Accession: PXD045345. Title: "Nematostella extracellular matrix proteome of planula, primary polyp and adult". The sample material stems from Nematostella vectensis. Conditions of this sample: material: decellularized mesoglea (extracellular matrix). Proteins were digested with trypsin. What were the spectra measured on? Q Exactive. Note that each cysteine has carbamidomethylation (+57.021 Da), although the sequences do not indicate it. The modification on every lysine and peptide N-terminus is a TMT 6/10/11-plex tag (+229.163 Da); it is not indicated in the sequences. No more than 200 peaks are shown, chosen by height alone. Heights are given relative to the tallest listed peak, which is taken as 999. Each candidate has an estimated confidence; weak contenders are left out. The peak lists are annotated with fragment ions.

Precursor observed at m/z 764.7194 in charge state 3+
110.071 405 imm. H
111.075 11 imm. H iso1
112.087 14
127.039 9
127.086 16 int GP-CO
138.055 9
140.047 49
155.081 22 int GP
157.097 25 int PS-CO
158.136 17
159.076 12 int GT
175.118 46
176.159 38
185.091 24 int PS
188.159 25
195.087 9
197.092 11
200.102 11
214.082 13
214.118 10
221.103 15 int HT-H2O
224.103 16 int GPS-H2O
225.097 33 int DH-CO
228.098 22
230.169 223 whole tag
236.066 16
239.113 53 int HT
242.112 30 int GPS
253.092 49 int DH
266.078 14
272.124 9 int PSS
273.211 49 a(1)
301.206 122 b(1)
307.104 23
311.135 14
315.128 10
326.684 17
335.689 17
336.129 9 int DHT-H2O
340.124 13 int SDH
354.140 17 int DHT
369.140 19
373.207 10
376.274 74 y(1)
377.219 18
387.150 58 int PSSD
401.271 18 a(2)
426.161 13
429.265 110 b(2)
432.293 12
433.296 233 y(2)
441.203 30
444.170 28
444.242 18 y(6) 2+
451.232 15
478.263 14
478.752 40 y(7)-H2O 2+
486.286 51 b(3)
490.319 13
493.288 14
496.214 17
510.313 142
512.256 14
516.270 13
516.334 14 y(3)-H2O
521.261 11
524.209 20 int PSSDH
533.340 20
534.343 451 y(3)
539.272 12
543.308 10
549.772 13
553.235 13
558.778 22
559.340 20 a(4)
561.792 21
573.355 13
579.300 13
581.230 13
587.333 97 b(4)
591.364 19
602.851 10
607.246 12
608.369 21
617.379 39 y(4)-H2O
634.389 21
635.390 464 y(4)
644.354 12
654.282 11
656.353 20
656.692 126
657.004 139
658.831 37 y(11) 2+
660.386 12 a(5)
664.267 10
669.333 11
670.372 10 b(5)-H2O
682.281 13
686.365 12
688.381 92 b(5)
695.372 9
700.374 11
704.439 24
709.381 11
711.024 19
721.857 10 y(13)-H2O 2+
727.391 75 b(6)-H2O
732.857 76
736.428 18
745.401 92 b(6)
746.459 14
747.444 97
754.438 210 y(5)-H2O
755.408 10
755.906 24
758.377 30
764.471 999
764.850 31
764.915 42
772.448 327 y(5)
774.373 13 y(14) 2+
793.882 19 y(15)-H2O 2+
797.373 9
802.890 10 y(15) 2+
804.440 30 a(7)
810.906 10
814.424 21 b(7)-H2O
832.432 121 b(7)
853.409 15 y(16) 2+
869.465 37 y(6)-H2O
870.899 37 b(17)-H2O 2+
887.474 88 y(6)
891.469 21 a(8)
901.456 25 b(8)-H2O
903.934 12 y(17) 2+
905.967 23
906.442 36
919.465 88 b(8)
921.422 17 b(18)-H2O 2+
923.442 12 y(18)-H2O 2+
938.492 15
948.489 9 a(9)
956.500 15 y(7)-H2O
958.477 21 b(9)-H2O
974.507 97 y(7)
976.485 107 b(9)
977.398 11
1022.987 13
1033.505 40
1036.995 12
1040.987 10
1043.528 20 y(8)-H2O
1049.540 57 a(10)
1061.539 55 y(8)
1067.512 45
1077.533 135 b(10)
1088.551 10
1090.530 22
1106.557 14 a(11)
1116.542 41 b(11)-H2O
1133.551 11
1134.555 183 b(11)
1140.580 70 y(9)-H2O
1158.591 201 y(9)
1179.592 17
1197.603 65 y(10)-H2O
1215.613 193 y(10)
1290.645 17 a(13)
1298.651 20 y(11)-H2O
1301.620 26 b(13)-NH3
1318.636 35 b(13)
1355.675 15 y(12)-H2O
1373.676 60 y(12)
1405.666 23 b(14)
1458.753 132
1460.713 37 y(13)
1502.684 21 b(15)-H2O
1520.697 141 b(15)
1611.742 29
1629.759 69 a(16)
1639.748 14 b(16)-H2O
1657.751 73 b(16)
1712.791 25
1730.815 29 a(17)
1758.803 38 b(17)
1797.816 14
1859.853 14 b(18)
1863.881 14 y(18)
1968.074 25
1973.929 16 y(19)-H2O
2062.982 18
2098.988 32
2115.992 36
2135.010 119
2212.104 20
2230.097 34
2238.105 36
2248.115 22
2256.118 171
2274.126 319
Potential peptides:
  AQGTTGSSGTGPSSDHTTGK (0.99)
Molecular formula: C87[13C]8H156N26[15N]2O37; Calculated mass: 2291.1395 Da; Cleavages seen: 19 of 19; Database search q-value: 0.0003; Measured neutral mass: 2291.136 Da; Residues the ladder does not order: none